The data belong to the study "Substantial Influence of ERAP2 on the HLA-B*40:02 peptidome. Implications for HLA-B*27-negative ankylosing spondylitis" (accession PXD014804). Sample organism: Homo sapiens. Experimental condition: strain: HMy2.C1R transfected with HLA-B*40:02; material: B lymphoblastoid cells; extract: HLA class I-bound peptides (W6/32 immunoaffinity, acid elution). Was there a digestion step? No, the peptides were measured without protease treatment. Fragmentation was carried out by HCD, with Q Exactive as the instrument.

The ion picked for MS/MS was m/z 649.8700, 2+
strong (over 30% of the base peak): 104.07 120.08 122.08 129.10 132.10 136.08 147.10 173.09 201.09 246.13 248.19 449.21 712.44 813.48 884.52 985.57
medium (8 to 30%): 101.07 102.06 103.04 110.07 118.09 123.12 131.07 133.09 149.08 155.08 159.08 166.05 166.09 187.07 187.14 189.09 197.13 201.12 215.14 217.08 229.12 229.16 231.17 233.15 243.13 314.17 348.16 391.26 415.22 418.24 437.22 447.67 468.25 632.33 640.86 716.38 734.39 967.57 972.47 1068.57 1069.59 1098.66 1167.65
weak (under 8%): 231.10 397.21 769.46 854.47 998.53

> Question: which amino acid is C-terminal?
Leucine or isoleucine, i.e. L/I.

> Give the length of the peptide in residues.
The peptide is 12 residues long.

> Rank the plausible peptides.
AELTATPRDLVL, probability 0.99

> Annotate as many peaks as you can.
102.06 (Imm-E) | 132.10 (y(1)) | 173.09 (a(2)) | 201.09 (b(2)) | 231.17 (y(2)) | 314.17 (b(3)) | 397.21 (b(4)-H2O) | 415.22 (b(4)) | 468.25 (b(5)-H2O) | 640.86 (precursor-H2O++) | 712.44 (y(6)) | 813.48 (y(7)) | 884.52 (y(8)) | 967.57 (y(9)-H2O) | 985.57 (y(9)) | 1068.57 (b(10)) | 1098.66 (y(10))